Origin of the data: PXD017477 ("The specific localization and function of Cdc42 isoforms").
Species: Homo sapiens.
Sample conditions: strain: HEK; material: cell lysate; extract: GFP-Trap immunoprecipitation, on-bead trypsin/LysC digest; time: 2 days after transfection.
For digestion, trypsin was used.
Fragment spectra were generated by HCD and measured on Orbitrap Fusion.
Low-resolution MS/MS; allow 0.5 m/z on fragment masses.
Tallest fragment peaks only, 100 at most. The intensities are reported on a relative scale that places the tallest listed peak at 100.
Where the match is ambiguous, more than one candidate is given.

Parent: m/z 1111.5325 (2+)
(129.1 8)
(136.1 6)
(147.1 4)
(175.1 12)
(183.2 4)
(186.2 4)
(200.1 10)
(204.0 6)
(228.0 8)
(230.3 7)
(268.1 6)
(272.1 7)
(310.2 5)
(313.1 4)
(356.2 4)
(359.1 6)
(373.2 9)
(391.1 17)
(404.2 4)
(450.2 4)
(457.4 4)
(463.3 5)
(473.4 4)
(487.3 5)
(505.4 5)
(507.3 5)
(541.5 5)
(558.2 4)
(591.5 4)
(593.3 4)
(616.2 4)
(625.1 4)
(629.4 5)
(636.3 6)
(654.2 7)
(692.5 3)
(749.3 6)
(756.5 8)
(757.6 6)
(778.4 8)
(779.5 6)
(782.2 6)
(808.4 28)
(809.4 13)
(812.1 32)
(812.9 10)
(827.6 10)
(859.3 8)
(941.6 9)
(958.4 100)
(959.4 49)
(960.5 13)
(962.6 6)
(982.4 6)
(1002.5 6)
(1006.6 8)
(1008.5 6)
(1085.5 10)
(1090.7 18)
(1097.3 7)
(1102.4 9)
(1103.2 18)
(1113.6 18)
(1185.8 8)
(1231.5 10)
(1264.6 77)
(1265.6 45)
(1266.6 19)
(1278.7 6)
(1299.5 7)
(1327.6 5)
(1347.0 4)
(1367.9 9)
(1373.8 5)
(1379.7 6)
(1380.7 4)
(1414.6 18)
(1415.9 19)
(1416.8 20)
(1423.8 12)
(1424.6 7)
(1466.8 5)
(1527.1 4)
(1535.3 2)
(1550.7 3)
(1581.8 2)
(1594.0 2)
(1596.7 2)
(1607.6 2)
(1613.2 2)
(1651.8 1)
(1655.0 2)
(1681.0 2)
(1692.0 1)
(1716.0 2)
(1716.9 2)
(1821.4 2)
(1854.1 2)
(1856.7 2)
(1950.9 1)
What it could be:
#1 IAQATDRSDPLMDTLSSMNR 90%
Modifications: none
Calculated mass: 2221.0467 Da
Protein's organism: Homo sapiens
Precursor neutral mass: 2221.050 Da
Residues whose order the peaks leave open: I1-Q3, A4-D6, P10-M12, T14-S16, S17-N19
Marked peaks: y1 (175.1) | y4 (507.3) | y7 (808.4) | y11 (1264.6) | y12 (1379.7) | y13 (1466.8) | y14(2+) (812.1) | b3 (313.1) | b9 (958.4) | b12 (1299.5) | b13 (1414.6) | y2-17 (272.1) | a4 (356.2) | a5 (457.4) | precursor-18(2+) (1102.4) | y7 isotope (809.4) | b9 isotope (959.4) | y11 isotope (1265.6) | y12 isotope (1380.7)